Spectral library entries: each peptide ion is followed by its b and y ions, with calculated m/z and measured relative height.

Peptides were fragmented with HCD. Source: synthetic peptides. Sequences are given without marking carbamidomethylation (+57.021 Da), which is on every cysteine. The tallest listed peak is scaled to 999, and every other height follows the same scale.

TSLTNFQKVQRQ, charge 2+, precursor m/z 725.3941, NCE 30
mass=147.0764;height=270 <y1>
mass=189.0870;height=170 <b2>
mass=302.1711;height=90 <b3>
mass=303.1775;height=380 <y2>
mass=403.2187;height=160 <b4>
mass=431.2361;height=739 <y3>
mass=467.2669;height=130 <y7^2>
mass=517.2617;height=130 <b5>
mass=524.2883;height=340 <y8^2>
mass=530.3045;height=759 <y4>
mass=574.8122;height=360 <y9^2>
mass=631.3542;height=300 <y10^2>
mass=652.3595;height=410 <b11^2>
mass=658.3995;height=749 <y5>
mass=664.3301;height=130 <b6>
mass=674.8702;height=440 <y11^2>
mass=786.4581;height=859 <y6>
mass=792.3887;height=60 <b7>
mass=920.4836;height=40 <b8>
mass=933.5265;height=749 <y7>
mass=1019.5520;height=160 <b9>
mass=1047.5695;height=999 <y8>
mass=1147.6106;height=60 <b10>
mass=1148.6171;height=360 <y9>
mass=1261.7012;height=70 <y10>

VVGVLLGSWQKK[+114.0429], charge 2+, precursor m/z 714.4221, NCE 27
mass=199.1441;height=160 <b2>
mass=256.1656;height=320 <b3>
mass=261.1557;height=170 <y1>
mass=355.2340;height=260 <b4>
mass=389.2507;height=170 <y2>
mass=468.3181;height=240 <b5>
mass=537.3087;height=50 <y8^2>
mass=581.4021;height=130 <b6>
mass=586.8430;height=70 <y9^2>
mass=615.3537;height=220 <y10^2>
mass=703.3886;height=120 <y4>
mass=790.4206;height=180 <y5>
mass=847.4421;height=999 <y6>
mass=960.5261;height=589 <y7>
mass=1073.6102;height=599 <y8>
mass=1229.7001;height=320 <y10>

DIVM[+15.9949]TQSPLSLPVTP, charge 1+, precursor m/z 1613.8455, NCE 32
mass=217.1183;height=333 <y2>
mass=229.1183;height=281 <b2>
mass=328.1867;height=635 <b3>
mass=413.2395;height=385 <y4>
mass=475.2221;height=833 <b4>
mass=576.2698;height=572 <b5>
mass=704.3284;height=270 <b6>
mass=791.3604;height=999 <b7>
mass=1001.4972;height=166 <b9>

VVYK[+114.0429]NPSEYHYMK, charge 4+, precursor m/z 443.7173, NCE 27
mass=147.1128;height=240 <y1>
mass=199.1441;height=310 <b2>
mass=278.1533;height=120 <y2>
mass=289.6414;height=40 <y4^2>
mass=302.6763;height=30 <b4^2>
mass=352.1603;height=430 <y8^3>
mass=359.6978;height=50 <b5^2>
mass=371.1731;height=160 <y5^2>
mass=435.6944;height=30 <y6^2>
mass=441.2166;height=160 <y3>
mass=479.2104;height=190 <y7^2>
mass=525.2416;height=390 <y11^3>
mass=527.7368;height=999 <y8^2>
mass=558.2645;height=50 <y12^3>
mass=578.2755;height=150 <y4>
mass=584.7582;height=170 <y9^2>
mass=604.3453;height=130 <b4>
mass=705.8271;height=130 <y10^2>
mass=741.3389;height=220 <y5>
mass=787.3588;height=50 <y11^2>
mass=870.3815;height=210 <y6>
mass=957.4135;height=270 <y7>
mass=1054.4662;height=210 <y8>
mass=1168.5092;height=60 <y9>

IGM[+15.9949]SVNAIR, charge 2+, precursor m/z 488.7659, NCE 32
mass=171.1128;height=200 <b2>
mass=175.1190;height=200 <y1>
mass=288.2030;height=70 <y2>
mass=318.1482;height=140 <b3>
mass=359.2401;height=130 <y3>
mass=403.7131;height=80 <y7^2>
mass=405.1802;height=20 <b4>
mass=432.2238;height=30 <y8^2>
mass=473.2831;height=509 <y4>
mass=572.3515;height=310 <y5>
mass=659.3835;height=999 <y6>
mass=806.4189;height=150 <y7>
mass=863.4404;height=739 <y8>